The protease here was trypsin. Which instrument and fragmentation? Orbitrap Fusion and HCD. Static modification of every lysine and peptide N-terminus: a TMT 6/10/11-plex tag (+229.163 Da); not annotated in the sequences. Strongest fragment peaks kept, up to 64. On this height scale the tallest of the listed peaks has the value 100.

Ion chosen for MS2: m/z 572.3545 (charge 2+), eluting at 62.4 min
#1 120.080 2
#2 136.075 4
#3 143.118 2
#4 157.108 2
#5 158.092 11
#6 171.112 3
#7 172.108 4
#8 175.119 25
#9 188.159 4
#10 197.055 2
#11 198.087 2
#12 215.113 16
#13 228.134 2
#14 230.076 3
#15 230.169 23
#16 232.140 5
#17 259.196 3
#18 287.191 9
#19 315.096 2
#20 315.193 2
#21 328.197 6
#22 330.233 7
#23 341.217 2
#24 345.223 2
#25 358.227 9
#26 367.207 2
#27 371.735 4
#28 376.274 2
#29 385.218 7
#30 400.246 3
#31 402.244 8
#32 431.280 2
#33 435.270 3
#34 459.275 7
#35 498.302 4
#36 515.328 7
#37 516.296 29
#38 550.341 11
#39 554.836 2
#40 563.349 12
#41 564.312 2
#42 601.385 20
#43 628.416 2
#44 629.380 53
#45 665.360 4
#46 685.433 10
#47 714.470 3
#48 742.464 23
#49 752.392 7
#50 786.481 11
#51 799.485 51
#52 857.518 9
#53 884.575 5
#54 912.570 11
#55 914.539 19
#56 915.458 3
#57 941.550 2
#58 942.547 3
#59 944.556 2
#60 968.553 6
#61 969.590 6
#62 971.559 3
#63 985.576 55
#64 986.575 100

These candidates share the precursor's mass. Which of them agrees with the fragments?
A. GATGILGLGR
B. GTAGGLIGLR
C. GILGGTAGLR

Answer: A
Matches among the b and y ions: 18 for A, 10 for B and 6 for C.

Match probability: 0.99
Ion assignments: int(GI-CO) 143.118; y1-H2O 157.108; y1-NH3 158.092; int(GI) 171.112; y1 175.119; y2-NH3 215.113; int(GLG) 228.134; whole tag 230.169; y2 232.140; a1 259.196; b1 287.191; y3-NH3 328.197; a2 330.233; int(GILG) 341.217; y3 345.223; b2 358.227; y4-NH3 385.218; y4 402.244; a3 431.280; b3 459.275; y5-NH3 498.302; y5 515.328; b4 516.296; precursor-H2O++ 563.349; a5 601.385; y6 628.416; b5 629.380; y7 685.433; a6 714.470; b6 742.464; y8 786.481; b7 799.485; y9 857.518; a8 884.575; b8 912.570; b9 969.590